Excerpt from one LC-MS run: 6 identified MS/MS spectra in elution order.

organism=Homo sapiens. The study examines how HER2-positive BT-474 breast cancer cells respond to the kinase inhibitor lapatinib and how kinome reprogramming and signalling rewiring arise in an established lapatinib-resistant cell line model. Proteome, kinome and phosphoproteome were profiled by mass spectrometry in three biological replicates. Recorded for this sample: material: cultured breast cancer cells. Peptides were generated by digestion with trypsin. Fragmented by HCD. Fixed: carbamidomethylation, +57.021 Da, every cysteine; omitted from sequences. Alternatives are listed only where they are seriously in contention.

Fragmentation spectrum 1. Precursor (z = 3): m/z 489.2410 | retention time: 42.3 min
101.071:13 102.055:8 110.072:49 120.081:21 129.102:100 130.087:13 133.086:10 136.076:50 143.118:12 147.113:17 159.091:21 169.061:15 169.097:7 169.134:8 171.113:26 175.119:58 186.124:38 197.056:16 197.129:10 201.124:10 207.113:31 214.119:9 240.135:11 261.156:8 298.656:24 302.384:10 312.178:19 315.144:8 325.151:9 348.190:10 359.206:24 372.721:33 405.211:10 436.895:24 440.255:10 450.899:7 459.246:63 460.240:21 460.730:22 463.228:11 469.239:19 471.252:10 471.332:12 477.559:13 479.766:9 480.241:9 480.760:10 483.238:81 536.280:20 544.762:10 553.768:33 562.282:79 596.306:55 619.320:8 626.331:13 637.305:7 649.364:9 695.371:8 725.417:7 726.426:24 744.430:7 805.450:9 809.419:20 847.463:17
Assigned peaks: y1 at 175.119, y2 at 312.178, y3 at 459.246, y4 at 596.306, y4 2+ at 298.656, y5 at 695.371, y5 2+ at 348.190, y6 at 809.419, y6 2+ at 405.211, y7 2+ at 469.239, y8 2+ at 562.282, y9 2+ at 626.331, y10 3+ at 436.895, y7-NH3 2+ at 460.730, y8-NH3 2+ at 553.768, b2-H2O at 197.056, b3-H2O at 325.151, b10-H2O 2+ at 637.305, prec-H2O 3+ at 483.238, internal-GK at 186.124, internal-NV at 214.119, internal-WQ at 315.144, immonium Q at 101.071, immonium H at 110.072, immonium F at 120.081, immonium W at 159.091
Ranking:
1. [Acetyl]-DGKWQNVHFHR [99%]
Elemental formula: C66H92N22O17 | Precursor mass error: +0.1 ppm | Bond coverage: 10 of 10 | Stretches of unproven order: none

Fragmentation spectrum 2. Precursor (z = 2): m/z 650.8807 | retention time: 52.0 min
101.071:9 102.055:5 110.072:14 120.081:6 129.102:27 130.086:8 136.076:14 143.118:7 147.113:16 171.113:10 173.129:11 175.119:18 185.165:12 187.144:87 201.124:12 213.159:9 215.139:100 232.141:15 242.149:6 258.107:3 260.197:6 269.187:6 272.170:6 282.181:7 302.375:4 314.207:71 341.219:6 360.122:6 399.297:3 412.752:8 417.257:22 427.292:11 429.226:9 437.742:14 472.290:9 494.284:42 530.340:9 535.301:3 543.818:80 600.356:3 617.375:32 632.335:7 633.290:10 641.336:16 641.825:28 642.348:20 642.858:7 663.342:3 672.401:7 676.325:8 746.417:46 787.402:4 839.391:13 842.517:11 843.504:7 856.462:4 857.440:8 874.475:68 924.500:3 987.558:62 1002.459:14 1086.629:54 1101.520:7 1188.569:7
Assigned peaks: y1 at 175.119, y2 at 232.141, y4 at 417.257, y5 at 530.340, y6 at 617.375, y7 at 746.417, y8 at 874.475, y8 2+ at 437.742, y9 at 987.558, y9 2+ at 494.284, y10 at 1086.629, y10 2+ at 543.818, y11 2+ at 600.356, b2 at 215.139, b3 at 314.207, b4 at 427.292, y8-H2O at 856.462, y8-NH3 2+ at 429.226, y10-NH3 2+ at 535.301, b9-NH3 at 924.500, a2 at 187.144, a4 at 399.297, internal-IG-CO at 143.118, internal-IG at 171.113, internal-SI-CO at 173.129, internal-IV-CO at 185.165, internal-SI at 201.124, internal-IV at 213.159, internal-LQ at 242.149, internal-QE at 258.107, internal-VLQ at 341.219, immonium Q at 101.071, immonium E at 102.055
Ranking:
1. TIVLQESIGKGR [99%]
Elemental formula: C56H101N17O18 | Precursor mass error: -3.2 ppm | Bond coverage: 10 of 11 | Stretches of unproven order: G9-K10

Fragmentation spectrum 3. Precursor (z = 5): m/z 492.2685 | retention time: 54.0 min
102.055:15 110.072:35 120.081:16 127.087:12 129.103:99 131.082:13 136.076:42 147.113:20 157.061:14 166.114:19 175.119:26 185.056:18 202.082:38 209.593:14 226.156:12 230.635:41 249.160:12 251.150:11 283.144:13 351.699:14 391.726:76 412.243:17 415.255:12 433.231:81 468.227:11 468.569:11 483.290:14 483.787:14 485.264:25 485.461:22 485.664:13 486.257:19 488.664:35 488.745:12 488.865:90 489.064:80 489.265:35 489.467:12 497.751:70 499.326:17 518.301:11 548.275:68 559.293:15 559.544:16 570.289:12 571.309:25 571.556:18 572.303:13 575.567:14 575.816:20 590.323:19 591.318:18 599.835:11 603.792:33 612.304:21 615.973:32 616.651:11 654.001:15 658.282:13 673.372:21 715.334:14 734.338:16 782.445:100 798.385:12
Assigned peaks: y1 at 175.119, y2 2+ at 166.114, y3 2+ at 230.635, y5 2+ at 351.699, y6 2+ at 433.231, y7 2+ at 497.751, y8 2+ at 548.275, y9 2+ at 612.304, y11 2+ at 734.338, y12 2+ at 798.385, y13 3+ at 570.289, y14 3+ at 615.973, b5 at 499.326, b11 3+ at 412.243, y7-H2O 2+ at 488.745, y9-NH3 2+ at 603.792, b12-NH3 2+ at 673.372, a2 at 131.082, prec-H2O 5+ at 488.664, prec-NH3 5+ at 488.865, internal-LH at 251.150, internal-LKED at 486.257, immonium E at 102.055, immonium H at 110.072, immonium Y at 136.076, prec-NH3 5+ iso1 at 489.064, prec-NH3 5+ iso2 at 489.265, prec-NH3 5+ iso3 at 489.467
Ranking:
1. GTKVILHLKEDQTEYLEERR [99%]
Elemental formula: C107H177N31O35 | Precursor mass error: +1.5 ppm | Bond coverage: 13 of 19 | Stretches of unproven order: G1-I5, E10-D11, L16-E17

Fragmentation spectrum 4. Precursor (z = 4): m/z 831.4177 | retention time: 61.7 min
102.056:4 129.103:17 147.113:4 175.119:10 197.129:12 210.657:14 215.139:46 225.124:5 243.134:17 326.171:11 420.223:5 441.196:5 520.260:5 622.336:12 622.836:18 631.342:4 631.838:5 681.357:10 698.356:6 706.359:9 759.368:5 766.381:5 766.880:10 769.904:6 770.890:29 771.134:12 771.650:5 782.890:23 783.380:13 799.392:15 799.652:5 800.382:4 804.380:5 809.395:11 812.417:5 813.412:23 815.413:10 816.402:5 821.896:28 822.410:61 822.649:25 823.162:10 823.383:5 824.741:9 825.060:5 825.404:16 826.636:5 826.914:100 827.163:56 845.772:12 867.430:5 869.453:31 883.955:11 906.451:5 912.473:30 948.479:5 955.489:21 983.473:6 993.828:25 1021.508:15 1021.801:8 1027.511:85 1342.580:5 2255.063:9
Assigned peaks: y1 at 147.113, y7 2+ at 420.223, y9 2+ at 520.260, y13 2+ at 769.904, y15 2+ at 883.955, y16 2+ at 948.479, y21 3+ at 845.772, y22 3+ at 869.453, y23 3+ at 912.473, y24 3+ at 955.489, y25 3+ at 993.828, y26 3+ at 1027.511, b2 at 243.134, y1-H2O at 129.103, y7-NH3 at 822.410, y9-H2O at 1021.508, b2-H2O at 225.124, b3-H2O at 326.171, b4-H2O at 441.196, a1 at 102.056, a2 at 215.139, prec-H2O 4+ at 826.914, prec-NH3 4+ at 827.163
Ranking:
1. ELTDEEAERLQLEIDQKKDAENHEAQLK [90%]
Elemental formula: C139H228N40O54 | Precursor mass error: +2.8 ppm | Bond coverage: 12 of 27 | Stretches of unproven order: E1-L2, E8-L12, I14-D15, Q16-D19, A20-E21, N22-L27

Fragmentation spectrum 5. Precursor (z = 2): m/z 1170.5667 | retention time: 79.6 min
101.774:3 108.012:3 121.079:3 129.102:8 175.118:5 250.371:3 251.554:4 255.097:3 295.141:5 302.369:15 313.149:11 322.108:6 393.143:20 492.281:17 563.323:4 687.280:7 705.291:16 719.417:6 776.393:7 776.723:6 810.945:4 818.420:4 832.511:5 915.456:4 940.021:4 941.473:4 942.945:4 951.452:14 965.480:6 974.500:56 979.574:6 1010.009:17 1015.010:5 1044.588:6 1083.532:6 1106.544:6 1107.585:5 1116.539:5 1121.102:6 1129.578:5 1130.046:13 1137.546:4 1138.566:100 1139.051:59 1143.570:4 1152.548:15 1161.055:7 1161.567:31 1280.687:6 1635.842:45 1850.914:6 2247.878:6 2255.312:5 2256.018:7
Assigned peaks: y4 at 492.281, y5 at 563.323, y6 at 719.417, y7 at 832.511, y8 at 979.574, y11 at 1280.687, y14 at 1635.842, y14 2+ at 818.420, y16 at 1850.914, y17 2+ at 974.500, y18 2+ at 1010.009, y19 2+ at 1083.532, b3 at 322.108, b4 at 393.143, b7 at 705.291, y1-H2O at 129.102, y17-H2O 2+ at 965.480, b7-H2O at 687.280, prec-CH4SO 2+ at 1138.566, prec-H2O 2+ at 1161.567, internal-PSQ-H2O at 295.141, internal-PSQ at 313.149
Ranking:
1. SSM[Oxidation]APSQPEESDVFLRAPFTK [99%]
Elemental formula: C102H158N26O35S | Precursor mass error: +3.6 ppm | Bond coverage: 11 of 20 | Stretches of unproven order: S6-Q7, P8-E10, S11-V13, P18-K21

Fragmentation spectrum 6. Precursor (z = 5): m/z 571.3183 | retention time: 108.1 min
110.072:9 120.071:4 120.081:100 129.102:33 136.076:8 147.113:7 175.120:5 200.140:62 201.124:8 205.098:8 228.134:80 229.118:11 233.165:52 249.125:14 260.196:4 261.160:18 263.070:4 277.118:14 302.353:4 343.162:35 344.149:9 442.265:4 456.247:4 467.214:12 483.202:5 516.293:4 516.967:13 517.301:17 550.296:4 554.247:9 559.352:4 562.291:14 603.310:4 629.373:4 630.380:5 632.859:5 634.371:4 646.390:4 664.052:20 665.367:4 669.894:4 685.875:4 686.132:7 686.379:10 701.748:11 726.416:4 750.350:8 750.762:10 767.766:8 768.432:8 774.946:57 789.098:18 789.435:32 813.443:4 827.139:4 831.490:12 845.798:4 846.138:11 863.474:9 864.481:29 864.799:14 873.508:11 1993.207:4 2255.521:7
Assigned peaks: y1 at 147.113, y2 at 260.196, y5 at 559.352, y6 at 646.390, y8 at 873.508, y13 2+ at 726.416, y14 2+ at 774.946, y14 3+ at 516.967, y15 2+ at 831.490, y18 3+ at 664.052, y19 3+ at 701.748, y20 3+ at 750.762, y21 3+ at 789.098, y23 3+ at 845.798, y24 3+ at 864.799, b2 at 261.160, b6 at 603.310, b7 at 750.350, y1-H2O at 129.102, y6-NH3 at 629.373, a2 at 233.165, internal-NL-CO at 200.140, internal-LS at 201.124, internal-FG at 205.098, internal-NL at 228.134, internal-LD at 229.118, internal-DM[Oxidation] at 263.070, internal-GGLD at 343.162, internal-LAEK at 442.265, immonium H at 110.072, immonium F at 120.081, y14 3+ iso1 at 517.301, y21 3+ iso1 at 789.435, y23 3+ iso1 at 846.138
Ranking:
1. IFGGLDM[Oxidation]LAEKLPNLTHLNLSGNKLK [99%]
Elemental formula: C128H214N34O37S | Precursor mass error: -2.8 ppm | Bond coverage: 14 of 25 | Stretches of unproven order: I1-F2, G4-L5, A9-K11, N14-L18, N19-L20, G22-K24